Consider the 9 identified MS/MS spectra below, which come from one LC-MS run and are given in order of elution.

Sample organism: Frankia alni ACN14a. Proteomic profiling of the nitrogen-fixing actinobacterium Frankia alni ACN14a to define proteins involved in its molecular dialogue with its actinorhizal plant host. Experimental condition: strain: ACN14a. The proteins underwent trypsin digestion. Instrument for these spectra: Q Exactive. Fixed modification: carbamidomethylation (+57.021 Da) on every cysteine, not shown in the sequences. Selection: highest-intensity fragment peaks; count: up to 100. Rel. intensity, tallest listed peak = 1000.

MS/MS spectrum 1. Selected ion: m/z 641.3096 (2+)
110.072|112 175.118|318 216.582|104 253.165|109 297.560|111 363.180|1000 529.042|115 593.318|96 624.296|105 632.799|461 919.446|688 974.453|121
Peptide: LRGHENPDGMR
Probability correct: 90%
Not ruled out: nothing close
PTMs: none
Precursor mass error: +0.2 ppm
Explained intensity: 83%
Cleavages seen: 3 of 10
Annotated peaks: 110.07 (Imm-H); 175.12 (y1); 253.17 (b2-17); 363.18 (y3); 593.32 (b5); 632.80 (p-17^2); 919.45 (b8)

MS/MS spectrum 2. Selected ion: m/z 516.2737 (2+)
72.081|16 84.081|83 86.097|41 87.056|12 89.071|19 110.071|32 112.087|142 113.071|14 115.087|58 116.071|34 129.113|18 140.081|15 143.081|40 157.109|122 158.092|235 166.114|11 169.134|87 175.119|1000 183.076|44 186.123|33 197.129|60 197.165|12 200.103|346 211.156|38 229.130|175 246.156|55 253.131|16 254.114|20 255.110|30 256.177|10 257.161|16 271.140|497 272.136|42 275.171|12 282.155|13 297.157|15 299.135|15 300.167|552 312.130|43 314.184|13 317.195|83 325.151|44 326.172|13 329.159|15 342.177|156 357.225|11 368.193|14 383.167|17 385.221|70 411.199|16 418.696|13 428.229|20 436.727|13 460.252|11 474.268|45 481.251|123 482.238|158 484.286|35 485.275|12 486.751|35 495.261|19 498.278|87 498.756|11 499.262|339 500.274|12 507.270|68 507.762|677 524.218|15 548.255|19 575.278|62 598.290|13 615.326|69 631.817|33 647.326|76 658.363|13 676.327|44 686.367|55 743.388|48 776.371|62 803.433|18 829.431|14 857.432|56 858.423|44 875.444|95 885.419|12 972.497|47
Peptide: RVEVMAGNR
Probability correct: 99%
Not ruled out: nothing close
PTMs: none
Precursor mass error: -1.3 ppm
Explained intensity: 44%
Cleavages seen: 8 of 8
Annotated peaks: 72.08 (Imm-V); 87.06 (Imm-N); 112.09 (Imm-R-17); 129.11 (a1); 157.11 (y1-18); 158.09 (y1-17); 175.12 (y1); 256.18 (b2); 272.14 (y2-17); 329.16 (y3-17); 357.23 (a3); 368.19 (b3-17); 385.22 (b3); 484.29 (b4); 507.27 (p-18^2); 507.76 (p-17^2); 548.26 (y5); 598.29 (b5-17); 615.33 (b5); 647.33 (y6); 686.37 (b6); 743.39 (b7); 776.37 (y7); 829.43 (a8); 857.43 (b8); 858.42 (y8-17); 875.44 (y8)

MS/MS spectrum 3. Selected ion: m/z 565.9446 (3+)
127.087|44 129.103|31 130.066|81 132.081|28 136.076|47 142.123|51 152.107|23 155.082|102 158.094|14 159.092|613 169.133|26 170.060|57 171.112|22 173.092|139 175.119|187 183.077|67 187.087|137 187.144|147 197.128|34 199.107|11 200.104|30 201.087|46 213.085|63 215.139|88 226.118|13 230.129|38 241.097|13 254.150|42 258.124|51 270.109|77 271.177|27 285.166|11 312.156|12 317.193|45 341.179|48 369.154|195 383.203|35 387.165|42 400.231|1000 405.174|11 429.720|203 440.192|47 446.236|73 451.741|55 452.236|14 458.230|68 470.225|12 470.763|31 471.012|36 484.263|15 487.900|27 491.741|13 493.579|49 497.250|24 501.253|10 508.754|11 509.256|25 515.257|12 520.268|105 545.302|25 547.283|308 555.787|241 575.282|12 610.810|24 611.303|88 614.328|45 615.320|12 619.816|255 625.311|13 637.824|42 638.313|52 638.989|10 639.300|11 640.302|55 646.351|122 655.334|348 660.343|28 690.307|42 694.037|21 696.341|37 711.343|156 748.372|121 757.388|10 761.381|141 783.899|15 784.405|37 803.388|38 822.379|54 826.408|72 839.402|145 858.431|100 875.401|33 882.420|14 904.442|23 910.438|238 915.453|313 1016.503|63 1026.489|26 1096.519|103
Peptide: EAWAQAGRPDVDPQR
Probability correct: 99%
Not ruled out: nothing close
PTMs: none
Precursor mass error: -0.3 ppm
Explained intensity: 51%
Cleavages seen: 11 of 14
Annotated peaks: 158.09 (y1-17); 159.09 (Imm-W); 173.09 (a2); 175.12 (y1); 183.08 (b2-18); 200.10 (int. AQ); 201.09 (b2); 213.09 (int. PD); 226.12 (int. PQ); 230.13 (int. AW-28); 258.12 (int. AW); 285.17 (y2-18); 312.16 (int. PDV); 369.15 (b3-18); 383.20 (y3-17); 387.17 (b3); 400.23 (y3); 440.19 (b4-18); 497.25 (y4-18); 515.26 (y4); 520.27 (y9^2); 555.79 (y10^2); 610.81 (y11-18^2); 611.30 (y11-17^2); 614.33 (y5); 619.82 (y11^2); 655.33 (y12^2); 711.34 (y6-18); 748.37 (y13^2); 783.90 (y14^2); 826.41 (y7)

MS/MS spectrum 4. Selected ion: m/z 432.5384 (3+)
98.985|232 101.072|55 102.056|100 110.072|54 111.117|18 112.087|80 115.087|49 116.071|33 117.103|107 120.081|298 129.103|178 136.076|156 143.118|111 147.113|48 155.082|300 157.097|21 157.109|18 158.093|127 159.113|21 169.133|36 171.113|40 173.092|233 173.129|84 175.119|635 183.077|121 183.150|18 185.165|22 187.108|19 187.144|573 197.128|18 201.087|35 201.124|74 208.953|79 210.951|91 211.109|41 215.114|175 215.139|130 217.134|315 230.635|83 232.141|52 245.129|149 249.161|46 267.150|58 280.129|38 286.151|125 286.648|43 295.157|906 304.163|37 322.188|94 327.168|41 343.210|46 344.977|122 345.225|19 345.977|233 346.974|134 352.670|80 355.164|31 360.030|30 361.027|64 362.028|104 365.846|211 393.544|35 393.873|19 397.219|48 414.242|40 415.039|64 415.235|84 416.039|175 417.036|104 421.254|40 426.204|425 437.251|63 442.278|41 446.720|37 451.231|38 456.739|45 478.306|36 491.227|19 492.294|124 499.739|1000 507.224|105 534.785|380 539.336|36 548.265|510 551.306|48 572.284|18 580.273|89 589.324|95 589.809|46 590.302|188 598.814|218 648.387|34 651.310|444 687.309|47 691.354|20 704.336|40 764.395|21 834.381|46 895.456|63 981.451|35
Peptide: EAPFFDERER
Probability correct: 99%
Not ruled out: nothing close
PTMs: none
Precursor mass error: -0.7 ppm
Explained intensity: 47%
Cleavages seen: 8 of 9
Annotated peaks: 102.06 (a1); 112.09 (Imm-R-17); 120.08 (Imm-F); 157.11 (y1-18); 158.09 (y1-17); 173.09 (a2); 175.12 (y1); 183.08 (b2-18); 201.09 (b2); 217.13 (int. PF-28); 230.64 (y3^2); 245.13 (int. PF); 280.13 (b3-18); 286.15 (y2-18); 295.16 (y4^2); 304.16 (y2); 352.67 (y5^2); 365.85 (y8^3); 426.20 (y6^2); 491.23 (y7-17^2); 499.74 (y7^2); 507.22 (int. PFFD); 548.27 (y8^2); 572.28 (y4-17); 687.31 (y5-17); 704.34 (y5); 834.38 (y6-17); 981.45 (y7-17)
Probably mixed in: TLAEEFR/2 at m/z 433.22, with 215.14 (b2); 322.19 (y2); 451.23 (y3); 580.27 (y4); 651.31 (y5); 764.40 (y6)

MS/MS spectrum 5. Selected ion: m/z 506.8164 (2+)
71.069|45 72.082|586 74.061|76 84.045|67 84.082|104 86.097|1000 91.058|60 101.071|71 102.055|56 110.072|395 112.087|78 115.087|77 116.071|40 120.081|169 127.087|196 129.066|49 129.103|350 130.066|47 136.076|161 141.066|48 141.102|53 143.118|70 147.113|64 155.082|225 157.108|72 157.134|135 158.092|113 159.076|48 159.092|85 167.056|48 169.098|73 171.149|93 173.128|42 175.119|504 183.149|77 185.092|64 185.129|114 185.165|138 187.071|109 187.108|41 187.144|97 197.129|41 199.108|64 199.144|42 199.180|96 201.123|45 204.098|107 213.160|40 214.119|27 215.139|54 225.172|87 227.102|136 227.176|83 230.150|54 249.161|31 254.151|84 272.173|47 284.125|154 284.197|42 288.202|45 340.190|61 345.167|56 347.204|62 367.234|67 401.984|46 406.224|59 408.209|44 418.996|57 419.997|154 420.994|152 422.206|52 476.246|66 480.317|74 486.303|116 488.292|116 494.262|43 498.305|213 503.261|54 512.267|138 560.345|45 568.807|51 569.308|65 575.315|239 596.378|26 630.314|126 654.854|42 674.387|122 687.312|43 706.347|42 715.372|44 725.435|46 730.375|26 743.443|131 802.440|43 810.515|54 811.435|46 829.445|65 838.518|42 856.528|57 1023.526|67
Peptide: RLPSLASLR
Probability correct: 95%
Not ruled out: nothing close
PTMs: none
Precursor mass error: -0.7 ppm
Explained intensity: 22%
Cleavages seen: 4 of 8
Annotated peaks: 86.10 (Imm-L/I); 112.09 (Imm-R-17); 157.11 (y1-18); 158.09 (y1-17); 175.12 (y1); 288.20 (y2); 498.31 (p-17^2); 725.44 (b7); 743.44 (y7); 838.52 (b8); 856.53 (y8)

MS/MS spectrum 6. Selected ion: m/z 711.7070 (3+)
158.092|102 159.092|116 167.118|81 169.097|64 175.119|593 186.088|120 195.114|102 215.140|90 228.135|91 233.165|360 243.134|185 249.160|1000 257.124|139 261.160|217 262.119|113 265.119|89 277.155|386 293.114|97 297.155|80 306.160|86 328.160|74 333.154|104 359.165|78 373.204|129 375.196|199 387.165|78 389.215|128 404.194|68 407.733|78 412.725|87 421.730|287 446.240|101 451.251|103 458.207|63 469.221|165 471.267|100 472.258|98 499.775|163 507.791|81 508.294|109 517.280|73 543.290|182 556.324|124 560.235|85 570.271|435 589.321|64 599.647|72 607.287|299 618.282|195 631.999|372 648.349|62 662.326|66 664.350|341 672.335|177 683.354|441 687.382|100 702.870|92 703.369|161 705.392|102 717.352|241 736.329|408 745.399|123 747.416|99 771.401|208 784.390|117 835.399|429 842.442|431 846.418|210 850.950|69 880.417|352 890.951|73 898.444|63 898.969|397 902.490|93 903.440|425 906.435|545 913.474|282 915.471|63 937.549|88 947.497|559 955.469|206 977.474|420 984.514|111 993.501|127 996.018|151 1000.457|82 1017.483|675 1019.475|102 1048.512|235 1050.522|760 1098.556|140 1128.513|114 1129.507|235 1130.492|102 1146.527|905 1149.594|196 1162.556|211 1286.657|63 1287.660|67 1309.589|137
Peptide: AAPPPAQLTHVGLYVNDVDR
Probability correct: 99%
Not ruled out: nothing close
PTMs: none
Precursor mass error: -1.1 ppm
Explained intensity: 26%
Cleavages seen: 12 of 19
Annotated peaks: 158.09 (y1-17); 175.12 (y1); 195.11 (y3^2); 297.16 (int. PAQ); 389.22 (y3); 618.28 (y5); 632.00 (y17^3); 648.35 (int. PAQLTH); 664.35 (y18^3); 717.35 (y6); 880.42 (y7); 898.97 (y16^2); 913.47 (b18-18^2); 947.50 (y17^2); 984.51 (b10); 993.50 (y8); 996.02 (y18^2); 1050.52 (y9); 1149.59 (y10); 1286.66 (y11); 1287.66 (y11+i)
Probably mixed in: LFNAAAVEGIM[+15.9949]DR/2 at m/z 711.86, with 261.16 (b2); 446.24 (b4); 517.28 (b5); 607.29 (y5); 687.38 (b7); 736.33 (y6); 835.40 (y7); 906.44 (y8); 977.47 (y9); 1048.51 (y10); 1162.56 (y11)

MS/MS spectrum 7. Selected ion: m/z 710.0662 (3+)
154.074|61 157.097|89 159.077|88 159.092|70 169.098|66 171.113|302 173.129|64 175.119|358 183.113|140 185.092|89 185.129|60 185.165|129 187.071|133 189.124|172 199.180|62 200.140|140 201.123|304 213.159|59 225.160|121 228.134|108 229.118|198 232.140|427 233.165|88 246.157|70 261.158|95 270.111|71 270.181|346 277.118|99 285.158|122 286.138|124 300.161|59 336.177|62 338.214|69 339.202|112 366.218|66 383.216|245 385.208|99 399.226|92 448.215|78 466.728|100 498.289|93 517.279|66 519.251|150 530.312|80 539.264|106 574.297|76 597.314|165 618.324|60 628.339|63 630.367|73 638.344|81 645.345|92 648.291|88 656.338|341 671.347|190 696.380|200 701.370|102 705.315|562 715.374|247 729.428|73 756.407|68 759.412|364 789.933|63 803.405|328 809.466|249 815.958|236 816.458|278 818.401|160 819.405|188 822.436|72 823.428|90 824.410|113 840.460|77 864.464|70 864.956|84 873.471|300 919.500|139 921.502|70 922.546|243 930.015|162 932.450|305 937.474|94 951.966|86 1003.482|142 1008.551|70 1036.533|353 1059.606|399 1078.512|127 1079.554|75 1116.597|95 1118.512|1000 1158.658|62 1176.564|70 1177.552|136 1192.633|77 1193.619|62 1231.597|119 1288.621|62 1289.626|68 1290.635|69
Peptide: LGVIDIGSNTVHLLVVDAHR
Probability correct: 99%
Not ruled out: nothing close
PTMs: none
Precursor mass error: -1.5 ppm
Explained intensity: 31%
Cleavages seen: 13 of 19
Annotated peaks: 171.11 (b2); 175.12 (y1); 270.18 (b3); 286.14 (int. DIG); 383.22 (y3); 385.21 (int. GVID); 399.23 (int. IDIG); 498.29 (b5); 530.31 (y9^2); 597.31 (y5); 630.37 (y11^2); 696.38 (y6); 759.41 (y14^2); 809.47 (y7); 815.96 (y15^2); 816.46 (y15^2+i); 864.46 (y16-18^2); 864.96 (y16-17^2); 873.47 (y16^2); 921.50 (y17-17^2); 922.55 (y8); 930.02 (y17^2); 1059.61 (y9)
Probably mixed in: LFFQHFADTSLLGEATDGR/3 at m/z 709.02, with 232.14 (y2); 261.16 (b2); 448.22 (y4); 519.25 (y5); 648.29 (y6); 705.32 (y7); 818.40 (y8)

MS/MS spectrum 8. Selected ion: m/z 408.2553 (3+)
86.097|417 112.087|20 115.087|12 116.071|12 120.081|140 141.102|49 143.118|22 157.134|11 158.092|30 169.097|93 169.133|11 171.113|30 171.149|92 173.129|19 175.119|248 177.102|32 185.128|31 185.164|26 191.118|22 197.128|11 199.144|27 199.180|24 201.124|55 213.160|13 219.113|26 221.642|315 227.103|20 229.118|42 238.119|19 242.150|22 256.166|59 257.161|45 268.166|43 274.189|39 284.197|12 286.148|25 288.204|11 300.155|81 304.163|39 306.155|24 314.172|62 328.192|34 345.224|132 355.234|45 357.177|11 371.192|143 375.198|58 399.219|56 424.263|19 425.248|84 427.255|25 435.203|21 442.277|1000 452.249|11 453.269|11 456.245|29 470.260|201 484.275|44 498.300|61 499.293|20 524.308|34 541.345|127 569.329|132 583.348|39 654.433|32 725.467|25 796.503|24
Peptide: VVDLAAIVPAVR
Probability correct: 99%
Not ruled out: nothing close
PTMs: none
Precursor mass error: -0.4 ppm
Explained intensity: 77%
Cleavages seen: 10 of 11
Annotated peaks: 86.10 (Imm-L/I); 112.09 (Imm-R-17); 141.10 (int. PA-28); 143.12 (int. AV-28); 157.13 (int. LA-28); 158.09 (y1-17); 169.10 (int. PA); 169.13 (int. VP-28); 171.11 (int. AV); 171.15 (a2); 175.12 (y1); 185.13 (int. LA); 185.16 (int. IV-28); 197.13 (int. VP); 199.14 (b2); 201.12 (int. DL-28); 213.16 (int. IV); 221.64 (y4^2); 229.12 (int. DL); 256.17 (int. LAA); 257.16 (y2-17); 268.17 (int. VPA); 274.19 (y2); 284.20 (int. AIV); 300.16 (int. DLA); 314.17 (b3); 345.22 (y3); 355.23 (int. AAIV); 371.19 (int. DLAA); 425.25 (y4-17); 427.26 (b4); 442.28 (y4); 541.35 (y5); 569.33 (b6); 654.43 (y6); 725.47 (y7); 796.50 (y8)

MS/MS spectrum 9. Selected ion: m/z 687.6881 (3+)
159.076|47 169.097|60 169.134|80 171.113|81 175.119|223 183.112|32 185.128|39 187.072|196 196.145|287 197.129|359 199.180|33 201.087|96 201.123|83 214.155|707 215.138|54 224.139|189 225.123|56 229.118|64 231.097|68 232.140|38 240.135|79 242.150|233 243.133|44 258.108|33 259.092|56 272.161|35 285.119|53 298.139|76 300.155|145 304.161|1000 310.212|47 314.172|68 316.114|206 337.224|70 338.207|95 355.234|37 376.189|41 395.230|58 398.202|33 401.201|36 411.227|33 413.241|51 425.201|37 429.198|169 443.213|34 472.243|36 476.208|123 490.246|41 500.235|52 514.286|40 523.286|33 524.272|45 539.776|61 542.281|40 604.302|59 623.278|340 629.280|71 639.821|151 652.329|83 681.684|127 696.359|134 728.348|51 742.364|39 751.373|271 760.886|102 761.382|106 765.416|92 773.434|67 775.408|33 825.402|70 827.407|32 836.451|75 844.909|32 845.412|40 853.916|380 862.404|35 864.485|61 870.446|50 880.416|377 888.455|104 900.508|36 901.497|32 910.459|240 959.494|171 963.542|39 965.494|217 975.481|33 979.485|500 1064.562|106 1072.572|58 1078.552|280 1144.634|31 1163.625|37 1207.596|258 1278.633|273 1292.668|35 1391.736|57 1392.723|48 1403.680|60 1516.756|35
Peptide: QIIGEELAEVVEKFGDER
Probability correct: 99%
Not ruled out: nothing close
PTMs: none
Precursor mass error: -0.1 ppm
Explained intensity: 78%
Cleavages seen: 15 of 17
Annotated peaks: 159.08 (int. GE-28); 171.11 (int. IG); 175.12 (y1); 185.13 (int. LA); 187.07 (int. GE); 201.09 (int. AE); 201.12 (int. EV-28); 214.16 (a2); 215.14 (int. EL-28); 224.14 (b2-18); 225.12 (b2-17); 229.12 (int. EV); 231.10 (int. EE-28); 242.15 (b2); 243.13 (int. EL); 259.09 (int. EE); 300.16 (int. IGE); 304.16 (y2); 314.17 (int. ELA); 316.11 (int. GEE); 337.22 (b3-18); 338.21 (b3-17); 355.23 (b3); 376.19 (y6^2); 395.23 (b4-17); 413.24 (int. IIGE); 429.20 (int. IGEE); 443.21 (int. EELA); 476.21 (y4); 490.25 (y8^2); 523.29 (b5-18); 524.27 (b5-17); 539.78 (y9^2); 604.30 (y10^2); 623.28 (y5); 639.82 (y11^2); 652.33 (b6-18); 681.68 (p-18^3); 696.36 (y12^2); 751.37 (y6); 760.89 (y13^2); 761.38 (y13^2+i); 765.42 (b7-18); 825.40 (y14^2); 836.45 (b8-18); 844.91 (y15-18^2); 845.41 (y15-18^2+i); 853.92 (y15^2); 862.40 (y7-18); 870.45 (b16-18^2); 880.42 (y7); 910.46 (y16^2); 965.49 (b9-18); 979.49 (y8); 1064.56 (b10-18); 1078.55 (y9); 1163.63 (b11-18); 1207.60 (y10); 1278.63 (y11); 1292.67 (b12-18)
Probably mixed in: GSGTIADALDLWR/2 at m/z 687.85, with 773.43 (y6); 888.46 (y7); 959.49 (y8); 1072.57 (y9)